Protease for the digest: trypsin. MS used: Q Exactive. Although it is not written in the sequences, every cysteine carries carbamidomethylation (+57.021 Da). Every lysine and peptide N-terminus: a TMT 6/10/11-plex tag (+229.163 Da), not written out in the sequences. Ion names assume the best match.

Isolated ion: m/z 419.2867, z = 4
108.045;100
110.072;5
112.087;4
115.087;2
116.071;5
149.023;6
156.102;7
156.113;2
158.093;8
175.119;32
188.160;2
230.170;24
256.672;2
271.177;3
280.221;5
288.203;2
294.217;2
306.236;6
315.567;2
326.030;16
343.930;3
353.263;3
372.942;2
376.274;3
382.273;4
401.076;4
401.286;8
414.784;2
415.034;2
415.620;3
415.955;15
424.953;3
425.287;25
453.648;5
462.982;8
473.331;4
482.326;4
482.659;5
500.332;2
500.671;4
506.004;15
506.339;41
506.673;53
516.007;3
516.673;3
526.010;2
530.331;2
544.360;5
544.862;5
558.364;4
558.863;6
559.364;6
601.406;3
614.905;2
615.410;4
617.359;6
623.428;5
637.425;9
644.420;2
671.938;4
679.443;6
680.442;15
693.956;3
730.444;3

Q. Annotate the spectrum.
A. 175.119 = y1 +R | 288.203 = y2 +L | 401.286 = y3 +L | 530.331 = y4 +E | 617.359 = y5 +S | 730.444 = y6 +L | 544.360 = y7++ +K | 294.217 = b1++ +K | 315.567 = b2+++ +K | 353.263 = b3+++ +L | 382.273 = b4+++ +S | 637.425 = b5++ +E | 425.287 = b5+++ | 693.956 = b6++ +L | 462.982 = b6+++ | 500.671 = b7+++ +L | 158.093 = y1-NH3 | 271.177 = y2-NH3 | 414.784 = p-H2O++++ | 415.034 = p-NH3++++ | 112.087 = R-NH3 immonium | 230.170 = tag ion | 544.862 = y7++ isotope

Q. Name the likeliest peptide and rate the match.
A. KKLSELLR (85%) or KKISELIR (15%)
The I/L forms fit the peaks equally well.

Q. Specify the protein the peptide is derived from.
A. Heat shock protein HSP 90-alpha (Hsp90aa1, P07901), residues 458 to 465 (not unique: other genes encoding it, 1).

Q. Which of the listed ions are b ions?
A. b1, b2, b3, b4, b5, b6 and b7.

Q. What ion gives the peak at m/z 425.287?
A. Peak at m/z 425.287, assigned b5+++: the first 5 residues (KKLSE), charge 3+.

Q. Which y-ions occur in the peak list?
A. y1, y2, y3, y4, y5, y6 and y7.